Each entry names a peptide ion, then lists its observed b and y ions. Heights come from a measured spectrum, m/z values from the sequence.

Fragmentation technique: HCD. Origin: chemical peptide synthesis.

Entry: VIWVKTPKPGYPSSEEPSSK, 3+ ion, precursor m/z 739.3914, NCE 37
[418.230, 1000] (y4), [947.432, 800] (y9), [1264.569, 510] (y12), [399.239, 310] (b3), [213.160, 300] (b2), [474.219, 250] (y9++),
[850.379, 250] (y8), [234.145, 220] (y2), [147.113, 200] (y1), [632.788, 170] (y12++), [745.362, 160] (y14++), [795.886, 140] (y15++),
[547.272, 130] (y5), [859.933, 130] (y16++), [1489.717, 130] (y14), [321.177, 120] (y3), [763.347, 110] (y7), [909.468, 100] (y17++),
[1002.507, 100] (y18++), [696.836, 90] (y13++), [727.450, 90] (b6), [1167.516, 80] (y11), [498.307, 60] (b4), [1110.495, 50] (y10),
[676.315, 40] (y6)

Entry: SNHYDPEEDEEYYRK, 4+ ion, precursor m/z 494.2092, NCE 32
[617.231, 1000] (b5), [629.341, 710] (y4), [466.277, 510] (y3), [339.141, 420] (b3), [566.251, 400] (y8++), [758.383, 390] (y5),
[147.113, 300] (y1), [679.299, 300] (y10++), [309.119, 280] (b5++), [501.730, 260] (y7++), [444.217, 200] (y6++), [303.214, 190] (y2),
[357.646, 190] (b6++), [887.426, 190] (y6), [630.773, 170] (y9++), [1131.495, 80] (y8), [714.284, 70] (b6), [315.174, 60] (y4++),
[422.167, 50] (b7++)

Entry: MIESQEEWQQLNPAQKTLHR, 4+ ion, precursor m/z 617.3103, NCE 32
[475.780, 1000] (y8++), [653.373, 840] (y11++), [589.344, 630] (y10++), [950.553, 610] (y8), [532.802, 600] (y9++), [717.402, 480] (y12++),
[810.442, 410] (y13++), [245.132, 370] (b2), [654.405, 360] (y5), [847.350, 310] (b7), [526.310, 290] (y4), [175.119, 240] (y1),
[782.463, 230] (y6), [1064.596, 220] (y9), [374.174, 200] (b3), [939.484, 160] (y15++), [874.963, 150] (y14++), [312.178, 130] (y2),
[425.262, 130] (y3), [853.500, 100] (y7), [589.265, 70] (b5), [1177.680, 70] (y10), [427.254, 60] (y7++), [461.206, 60] (b4),
[1033.430, 50] (b8), [1047.030, 50] (y17++), [391.735, 40] (y6++), [540.630, 40] (y13+++), [327.706, 30] (y5++), [317.523, 20] (y8+++),
[1003.514, 20] (y16++), [1161.488, 20] (b9), [1305.739, 20] (y11), [478.604, 10] (y12+++)

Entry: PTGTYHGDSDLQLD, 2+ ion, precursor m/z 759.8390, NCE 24
[636.778, 1000] (b12++), [1272.549, 250] (b12), [247.129, 230] (y2), [693.320, 220] (b13++), [1144.491, 210] (b11), [516.207, 130] (b10++),
[572.749, 110] (b11++), [1031.406, 80] (b10), [657.299, 70] (b6), [357.177, 60] (b4), [375.187, 50] (y3), [134.045, 40] (y1),
[829.348, 40] (b8), [199.108, 30] (b2), [415.177, 30] (b8++), [916.380, 30] (b9), [520.240, 20] (b5)

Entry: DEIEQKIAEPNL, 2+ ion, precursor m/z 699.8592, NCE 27
[343.198, 1000] (y3), [245.077, 380] (b2), [1056.521, 340] (b9), [927.478, 140] (b8), [246.145, 130] (y2), [358.161, 130] (b3),
[856.441, 120] (b7), [1041.557, 100] (y9), [487.203, 80] (b4), [472.240, 70] (y4), [615.262, 70] (b5), [784.456, 70] (y7),
[912.515, 70] (y8), [743.357, 30] (b6), [132.102, 20] (y1), [528.764, 20] (b9++), [577.824, 20] (y10++), [1154.642, 20] (y10),
[543.277, 10] (y5), [577.290, 10] (b10++), [656.361, 10] (y6)